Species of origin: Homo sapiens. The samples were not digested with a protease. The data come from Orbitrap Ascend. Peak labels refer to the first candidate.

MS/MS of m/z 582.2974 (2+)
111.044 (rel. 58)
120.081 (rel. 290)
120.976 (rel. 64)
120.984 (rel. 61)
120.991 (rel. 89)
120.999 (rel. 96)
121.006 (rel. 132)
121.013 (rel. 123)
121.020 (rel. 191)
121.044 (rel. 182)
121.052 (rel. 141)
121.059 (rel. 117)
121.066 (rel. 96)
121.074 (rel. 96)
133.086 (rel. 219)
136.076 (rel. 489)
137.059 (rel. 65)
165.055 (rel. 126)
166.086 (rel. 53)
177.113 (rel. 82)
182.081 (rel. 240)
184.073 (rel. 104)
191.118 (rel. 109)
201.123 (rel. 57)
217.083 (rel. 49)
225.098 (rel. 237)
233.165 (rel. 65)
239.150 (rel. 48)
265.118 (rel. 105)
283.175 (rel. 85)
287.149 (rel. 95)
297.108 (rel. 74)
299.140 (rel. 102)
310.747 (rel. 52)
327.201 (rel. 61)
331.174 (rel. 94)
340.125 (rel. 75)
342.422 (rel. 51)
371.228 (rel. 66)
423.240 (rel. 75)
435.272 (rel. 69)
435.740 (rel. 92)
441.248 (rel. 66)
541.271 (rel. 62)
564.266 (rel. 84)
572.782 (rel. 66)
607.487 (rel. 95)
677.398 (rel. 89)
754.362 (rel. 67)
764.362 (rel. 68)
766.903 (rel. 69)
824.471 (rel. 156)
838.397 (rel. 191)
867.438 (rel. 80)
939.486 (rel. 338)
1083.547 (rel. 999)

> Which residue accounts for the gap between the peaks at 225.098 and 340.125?
gap=115.027; residue=aspartate (D); residue mass=115.027

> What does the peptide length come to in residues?
Peptide length = 9 residues.

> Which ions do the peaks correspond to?
| m/z | ion |
|---|---|
| 166.086 | y1 |
| 435.272 | y3 |
| 677.398 | y5 |
| 824.471 | y6 |
| 939.486 | y7 |
| 225.098 | b2 |
| 340.125 | b3 |
| 120.081 | F immonium |

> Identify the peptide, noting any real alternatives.
SHDFLEIRF, probability 0.99

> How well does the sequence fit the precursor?
The mass error is +2.7 ppm, as the calculated m/z is 582.2958.

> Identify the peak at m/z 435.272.
The ion at m/z 435.272 is y3, corresponding to the last 3 residues (IRF), charge 1+.

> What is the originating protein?
F-box only protein 46 (FBXO46, Q6PJ61), residues 453 to 461.